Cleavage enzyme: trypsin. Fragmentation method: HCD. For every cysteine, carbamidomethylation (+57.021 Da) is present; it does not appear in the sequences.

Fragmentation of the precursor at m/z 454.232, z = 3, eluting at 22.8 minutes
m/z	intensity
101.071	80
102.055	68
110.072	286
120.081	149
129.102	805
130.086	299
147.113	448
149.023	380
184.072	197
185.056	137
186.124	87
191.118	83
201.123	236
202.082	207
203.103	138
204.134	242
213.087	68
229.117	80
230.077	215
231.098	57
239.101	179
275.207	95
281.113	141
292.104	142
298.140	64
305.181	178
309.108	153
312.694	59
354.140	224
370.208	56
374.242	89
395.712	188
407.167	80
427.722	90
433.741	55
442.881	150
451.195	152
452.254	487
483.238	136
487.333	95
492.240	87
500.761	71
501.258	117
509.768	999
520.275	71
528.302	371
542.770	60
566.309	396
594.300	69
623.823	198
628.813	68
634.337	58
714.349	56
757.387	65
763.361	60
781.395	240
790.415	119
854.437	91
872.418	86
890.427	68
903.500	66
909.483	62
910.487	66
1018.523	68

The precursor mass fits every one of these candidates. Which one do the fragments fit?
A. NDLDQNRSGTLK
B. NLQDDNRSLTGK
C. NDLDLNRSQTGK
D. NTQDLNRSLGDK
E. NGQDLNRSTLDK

C fits best. Matches among the b and y ions: 8 for A, 4 for B, 13 for C, 2 for D and 2 for E.

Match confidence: high, 99%
Interpreted peaks: y1 at 147.113 | y2 at 204.134 | y3 at 305.181 | y5 at 520.275 | y7 at 790.415 | y7(2+) at 395.712 | y8 at 903.500 | y8(2+) at 452.254 | y9 at 1018.523 | y9(2+) at 509.768 | y10(2+) at 566.309 | y11(2+) at 623.823 | b2 at 230.077 | y1-18 at 129.102 | y1-17 at 130.086 | y2-18 at 186.124 | y9-18(2+) at 500.761 | y9-17(2+) at 501.258 | a2 at 202.082 | int(DL-28) at 201.123 | int(DL) at 229.117 | imm Q at 101.071